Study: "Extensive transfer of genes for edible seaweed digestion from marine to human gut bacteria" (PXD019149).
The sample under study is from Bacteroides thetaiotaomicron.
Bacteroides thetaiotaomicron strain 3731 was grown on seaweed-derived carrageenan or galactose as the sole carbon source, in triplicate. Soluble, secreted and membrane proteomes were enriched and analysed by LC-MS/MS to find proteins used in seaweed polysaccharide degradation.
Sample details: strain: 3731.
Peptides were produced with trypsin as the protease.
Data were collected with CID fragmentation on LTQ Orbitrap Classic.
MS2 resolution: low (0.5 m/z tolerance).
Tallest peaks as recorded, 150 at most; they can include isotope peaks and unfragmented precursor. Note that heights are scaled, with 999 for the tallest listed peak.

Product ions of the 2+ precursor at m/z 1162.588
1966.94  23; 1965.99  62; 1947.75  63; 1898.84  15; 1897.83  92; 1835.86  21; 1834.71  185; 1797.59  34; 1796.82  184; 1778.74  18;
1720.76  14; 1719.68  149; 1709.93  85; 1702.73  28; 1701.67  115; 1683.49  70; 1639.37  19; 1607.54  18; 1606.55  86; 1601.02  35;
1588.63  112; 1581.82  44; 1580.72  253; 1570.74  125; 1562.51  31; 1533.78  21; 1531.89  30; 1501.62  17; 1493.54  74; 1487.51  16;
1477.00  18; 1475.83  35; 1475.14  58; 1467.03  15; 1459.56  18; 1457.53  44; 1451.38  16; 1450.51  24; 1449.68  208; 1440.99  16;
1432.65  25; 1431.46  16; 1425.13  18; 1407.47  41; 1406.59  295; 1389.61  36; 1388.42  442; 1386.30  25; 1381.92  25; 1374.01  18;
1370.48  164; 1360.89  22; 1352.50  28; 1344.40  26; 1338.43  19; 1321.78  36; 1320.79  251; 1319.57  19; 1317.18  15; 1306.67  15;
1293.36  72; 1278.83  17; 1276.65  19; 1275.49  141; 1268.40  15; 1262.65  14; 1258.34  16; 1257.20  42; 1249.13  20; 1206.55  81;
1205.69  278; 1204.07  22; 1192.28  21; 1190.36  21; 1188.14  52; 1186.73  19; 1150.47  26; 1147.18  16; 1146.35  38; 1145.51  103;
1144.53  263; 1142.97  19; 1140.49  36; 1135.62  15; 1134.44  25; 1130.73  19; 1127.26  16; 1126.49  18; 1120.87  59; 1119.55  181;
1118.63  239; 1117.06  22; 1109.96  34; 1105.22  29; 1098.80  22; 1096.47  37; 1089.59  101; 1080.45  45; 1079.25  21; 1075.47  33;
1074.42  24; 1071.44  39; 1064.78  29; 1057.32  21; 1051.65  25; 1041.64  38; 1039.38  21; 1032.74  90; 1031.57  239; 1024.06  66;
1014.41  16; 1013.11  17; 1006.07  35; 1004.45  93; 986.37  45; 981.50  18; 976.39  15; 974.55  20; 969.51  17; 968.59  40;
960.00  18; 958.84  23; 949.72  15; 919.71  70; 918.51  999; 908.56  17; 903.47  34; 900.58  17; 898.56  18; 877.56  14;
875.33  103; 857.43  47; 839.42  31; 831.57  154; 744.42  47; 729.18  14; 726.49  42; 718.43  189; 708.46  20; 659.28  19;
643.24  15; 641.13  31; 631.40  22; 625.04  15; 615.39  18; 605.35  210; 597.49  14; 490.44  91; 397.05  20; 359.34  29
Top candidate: IEALTSEMEDSSISLLDMVIK
Est. probability: 99%
PTMs: none
Calculated monoisotopic mass: 2323.1539 Da
Matched intensity: 56%
Bond coverage: 17 of 20
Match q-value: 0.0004
Observed mass: 2323.161 Da
Ions assigned: 359.34 is y3, 490.44 is y4, 605.35 is y5, 718.43 is y6, 744.42 is b7, 831.57 is y7, 857.43 is b8-H2O, 875.33 is b8, 918.51 is y8, 919.71 is y8 isotope, 986.37 is b9-H2O, 1004.45 is b9, 1006.07 is y18++, 1031.57 is y9, 1032.74 is y9 isotope, 1041.64 is y19++, 1118.63 is y10, 1205.69 is y11, 1275.49 is b12-H2O, 1276.65 is b12-H2O isotope, 1320.79 is y12, 1321.78 is y12 isotope, 1406.59 is b13, 1407.47 is b13 isotope, 1432.65 is y13-NH3, 1449.68 is y13, 1450.51 is y13 isotope, 1493.54 is b14, 1580.72 is y14, 1581.82 is y14 isotope, 1588.63 is b15-H2O, 1709.93 is y15, 1719.68 is b16, 1720.76 is b16 isotope, 1796.82 is y16, 1834.71 is b17, 1835.86 is b17 isotope, 1897.83 is y17, 1898.84 is y17 isotope, 1965.99 is b18, 1966.94 is b18 isotope